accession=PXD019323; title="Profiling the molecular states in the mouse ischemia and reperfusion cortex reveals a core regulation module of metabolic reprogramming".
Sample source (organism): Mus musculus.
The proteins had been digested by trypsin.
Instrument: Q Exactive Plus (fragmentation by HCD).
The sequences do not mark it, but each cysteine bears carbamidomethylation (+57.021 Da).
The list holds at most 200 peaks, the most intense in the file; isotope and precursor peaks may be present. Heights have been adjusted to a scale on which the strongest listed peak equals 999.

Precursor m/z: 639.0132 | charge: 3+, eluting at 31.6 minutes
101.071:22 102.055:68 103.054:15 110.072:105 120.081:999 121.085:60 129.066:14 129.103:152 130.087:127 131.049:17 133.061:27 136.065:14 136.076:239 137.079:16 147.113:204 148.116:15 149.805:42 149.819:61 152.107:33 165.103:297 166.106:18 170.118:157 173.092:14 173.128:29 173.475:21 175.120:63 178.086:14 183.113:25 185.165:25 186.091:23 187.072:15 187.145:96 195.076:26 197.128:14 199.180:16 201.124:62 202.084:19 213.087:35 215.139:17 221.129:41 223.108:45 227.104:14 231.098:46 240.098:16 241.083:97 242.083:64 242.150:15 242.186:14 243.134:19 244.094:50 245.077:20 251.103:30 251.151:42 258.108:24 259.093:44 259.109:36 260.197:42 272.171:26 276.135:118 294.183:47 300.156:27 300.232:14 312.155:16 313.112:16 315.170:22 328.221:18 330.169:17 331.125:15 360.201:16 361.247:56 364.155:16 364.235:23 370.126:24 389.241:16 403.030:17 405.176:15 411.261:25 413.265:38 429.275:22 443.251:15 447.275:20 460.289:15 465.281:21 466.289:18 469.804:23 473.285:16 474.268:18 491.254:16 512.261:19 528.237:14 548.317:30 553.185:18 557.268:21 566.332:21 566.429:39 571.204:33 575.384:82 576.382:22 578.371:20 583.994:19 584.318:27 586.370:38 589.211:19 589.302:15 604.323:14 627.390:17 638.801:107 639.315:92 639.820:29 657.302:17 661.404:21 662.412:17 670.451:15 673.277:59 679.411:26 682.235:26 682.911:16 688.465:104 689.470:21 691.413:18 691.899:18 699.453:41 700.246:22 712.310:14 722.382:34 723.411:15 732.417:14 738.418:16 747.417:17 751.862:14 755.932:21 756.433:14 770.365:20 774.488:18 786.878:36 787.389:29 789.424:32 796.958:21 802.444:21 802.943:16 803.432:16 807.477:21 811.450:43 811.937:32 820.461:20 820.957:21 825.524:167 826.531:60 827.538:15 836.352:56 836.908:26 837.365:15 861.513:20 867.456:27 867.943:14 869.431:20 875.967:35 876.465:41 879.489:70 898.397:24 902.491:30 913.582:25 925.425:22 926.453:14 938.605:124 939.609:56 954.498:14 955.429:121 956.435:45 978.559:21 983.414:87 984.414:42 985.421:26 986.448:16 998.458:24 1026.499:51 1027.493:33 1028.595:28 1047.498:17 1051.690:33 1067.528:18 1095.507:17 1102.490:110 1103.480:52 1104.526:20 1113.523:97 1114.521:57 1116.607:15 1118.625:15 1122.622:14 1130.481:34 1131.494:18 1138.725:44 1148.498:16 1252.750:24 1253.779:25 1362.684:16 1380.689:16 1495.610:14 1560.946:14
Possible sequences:
#1 FQEEENSLLHLK[hydroxyisobutyryl]TIK 90%
Modified residues: hydroxyisobutyrylation on K12; Molecular formula: C86H139N21O28; Calculated mass: 1914.0098 Da; Error: +4.1 ppm; Bond coverage: 13 of 14; Neutral mass: 1914.018 Da
Identified fragments:
Imm-Q	101.07
Imm-E	102.06
Imm-H	110.07
Imm-F	120.08
Imm-F isotope	121.09
y1-H2O	129.10
y1-NH3	130.09
y1	147.11
y1 isotope	148.12
y2-H2O	242.19
b2-NH3	259.11
y2	260.20
b2	276.14
int. NSL	315.17
int. ENS	331.13
y3	361.25
int. LLH	364.24
b3	405.18
int. LK[hydroxyisobutyryl]T-H2O	411.26
y6++	413.27
int. LK[hydroxyisobutyryl]T	429.28
int. HLK[hydroxyisobutyryl]	465.28
y7++	469.80
int. HLK[hydroxyisobutyryl]T	566.33
y4	575.38
y4 isotope	576.38
int. LHLK[hydroxyisobutyryl]	578.37
y5-H2O	670.45
y5	688.47
y5 isotope	689.47
y11++	691.41
y12-NH3++	747.42
y12++	755.93
y12++ isotope	756.43
y13-H2O++	811.45
y13-NH3++	811.94
y13++	820.46
y13++ isotope	820.96
y6	825.52
y6 isotope	826.53
y6 2nd isotope	827.54
b14-H2O++	875.97
b14-H2O++ isotope	876.47
y7	938.61
y7 isotope	939.61
y8	1051.69
y9	1138.73
y10	1252.75